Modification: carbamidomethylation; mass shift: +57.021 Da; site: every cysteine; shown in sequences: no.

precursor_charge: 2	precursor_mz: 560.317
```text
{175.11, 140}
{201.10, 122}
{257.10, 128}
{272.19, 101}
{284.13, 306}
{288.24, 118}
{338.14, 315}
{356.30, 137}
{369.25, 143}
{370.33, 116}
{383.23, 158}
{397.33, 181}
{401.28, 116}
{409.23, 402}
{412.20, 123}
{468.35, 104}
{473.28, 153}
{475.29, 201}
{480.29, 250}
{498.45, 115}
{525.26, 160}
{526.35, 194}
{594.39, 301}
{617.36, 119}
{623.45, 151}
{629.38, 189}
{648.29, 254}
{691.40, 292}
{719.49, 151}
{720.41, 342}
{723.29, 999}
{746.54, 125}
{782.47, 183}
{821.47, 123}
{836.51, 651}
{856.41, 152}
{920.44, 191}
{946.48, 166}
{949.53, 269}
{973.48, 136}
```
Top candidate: AVILENAAYR - firm, 99%
Molecular formula: C50H82N14O15; Explained intensity: 55%; Bond coverage: 8 of 9; Residues whose order the peaks leave open: A1-V2
Peak labels: 723.29 y6 | 836.51 y7 | 409.23 y3 | 338.14 y2 | 284.13 b3 | 594.39 y5 | 949.53 y8 | 480.29 y4 | 475.29 y8²⁺ | 526.35 b5 | 782.47 b8 | 397.33 b4 | 623.45 b6-NH3 | 369.25 a4 | 175.11 y1

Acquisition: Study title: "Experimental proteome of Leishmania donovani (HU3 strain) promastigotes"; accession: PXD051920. Taxonomy: Leishmania donovani. Deep proteome profiling of Leishmania donovani HU3 promastigotes used for proteogenomic re-annotation of the genome, including new protein-coding genes, N-terminal extensions and post-translational modifications. A single cultured sample was digested by different procedures (S-Trap or in-gel, trypsin or chymotrypsin) and analysed by LC-MS/MS; there are no experimental groups. Recorded for this sample: strain: HU3; material: promastigote cells; time: mid-logarithmic growth phase; medium: RPMI with 10% fetal bovine serum and hemin. The digesting enzyme was trypsin. Note that the instrument was LTQ Orbitrap Velos. Expect fragment mass errors of up to 0.5 m/z.